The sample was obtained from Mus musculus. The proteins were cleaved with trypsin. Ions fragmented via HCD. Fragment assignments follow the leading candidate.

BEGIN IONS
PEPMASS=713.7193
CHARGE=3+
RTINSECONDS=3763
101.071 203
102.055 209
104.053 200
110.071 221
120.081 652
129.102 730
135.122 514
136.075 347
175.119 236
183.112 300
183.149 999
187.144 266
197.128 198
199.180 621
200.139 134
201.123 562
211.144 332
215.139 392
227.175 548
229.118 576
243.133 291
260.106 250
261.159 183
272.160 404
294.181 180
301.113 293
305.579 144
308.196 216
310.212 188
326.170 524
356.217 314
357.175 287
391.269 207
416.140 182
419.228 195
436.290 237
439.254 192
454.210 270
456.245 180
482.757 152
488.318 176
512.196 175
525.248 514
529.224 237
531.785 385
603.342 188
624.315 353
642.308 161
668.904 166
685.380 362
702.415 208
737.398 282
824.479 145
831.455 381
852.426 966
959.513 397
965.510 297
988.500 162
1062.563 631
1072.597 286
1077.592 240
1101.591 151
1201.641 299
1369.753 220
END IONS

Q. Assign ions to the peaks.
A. immonium E at 102.055 | immonium F at 120.081 | y1-H2O at 129.102 | a2 at 201.123 | b2 at 229.118 | y2 at 294.181 | GNE internal at 301.113 | PPI internal at 308.196 | PID internal at 326.170 | NEI internal at 357.175 | DGNE internal at 416.140 | IKPP internal at 436.290 | IPID internal at 439.254 | y3 at 454.210 | b9++ at 482.757 | b5-NH3 at 512.196 | y4 at 525.248 | b5 at 529.224 | y9++ at 531.785 | y5 at 624.315 | b6 at 642.308 | y12++ at 685.380 | y6 at 737.398 | y7 at 852.426 | y8 at 965.510 | y9 at 1062.563 | b10 at 1077.592 | y12 at 1369.753

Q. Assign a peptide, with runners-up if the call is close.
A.
* LDGNEIKPPIPIDLVAC(cam)FK, 99%